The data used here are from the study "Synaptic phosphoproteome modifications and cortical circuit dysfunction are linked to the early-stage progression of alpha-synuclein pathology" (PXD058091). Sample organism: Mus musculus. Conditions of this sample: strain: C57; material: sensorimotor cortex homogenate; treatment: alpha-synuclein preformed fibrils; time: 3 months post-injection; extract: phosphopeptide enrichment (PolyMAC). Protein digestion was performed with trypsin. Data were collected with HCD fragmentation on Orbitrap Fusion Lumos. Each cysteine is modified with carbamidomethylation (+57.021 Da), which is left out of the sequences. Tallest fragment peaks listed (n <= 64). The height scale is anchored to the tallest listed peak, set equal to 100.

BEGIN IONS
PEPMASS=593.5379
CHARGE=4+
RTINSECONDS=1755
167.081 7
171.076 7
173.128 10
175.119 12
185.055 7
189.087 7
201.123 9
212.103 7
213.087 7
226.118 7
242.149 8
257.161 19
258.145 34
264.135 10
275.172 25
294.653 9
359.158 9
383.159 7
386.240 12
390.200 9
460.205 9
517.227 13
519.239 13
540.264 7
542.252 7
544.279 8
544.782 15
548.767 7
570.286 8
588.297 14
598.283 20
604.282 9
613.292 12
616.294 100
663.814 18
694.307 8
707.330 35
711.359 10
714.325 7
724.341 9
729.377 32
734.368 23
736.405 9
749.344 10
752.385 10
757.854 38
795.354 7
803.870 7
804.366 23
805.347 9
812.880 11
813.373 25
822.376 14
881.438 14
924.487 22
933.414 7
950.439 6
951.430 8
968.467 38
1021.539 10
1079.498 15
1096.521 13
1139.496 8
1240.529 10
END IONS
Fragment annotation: 275.172 y2; 390.200 y3; 519.239 y4; 734.368 y6; 881.438 y7; 968.467 y8; 1096.521 y9; 548.767 y9++; 613.292 y10++; 663.814 y11++; 707.330 y12++; 757.854 y13++; 359.158 b3; 460.205 b4; 517.227 b5; 616.294 b6; 729.377 b7; 257.161 y2-H2O; 258.145 y2-NH3; 1079.498 y9-NH3; 604.282 y10-H2O++; 749.344 y13-NH3++; 812.880 y14-H2O++; 813.373 y14-NH3++; 171.076 b3-H2O++; 598.283 b6-H2O; 588.297 a6; 189.087 internal-TS; 242.149 internal-IQ; 386.240 internal-KTGV
Peptide call: DDKTGVIQTSTEQSFSKEDQK (almost certain)
Mods: none | Formula: C98H159N27O41 | Monoisotopic mass: 2370.1187 Da | Precursor error: +1.6 ppm | Matched intensity: 65% | Bonds covered: 16 of 20 | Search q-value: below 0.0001 | Observed mass: 2370.122 Da | Stretches of unproven order: D1-K3, S16-K17, Q20-K21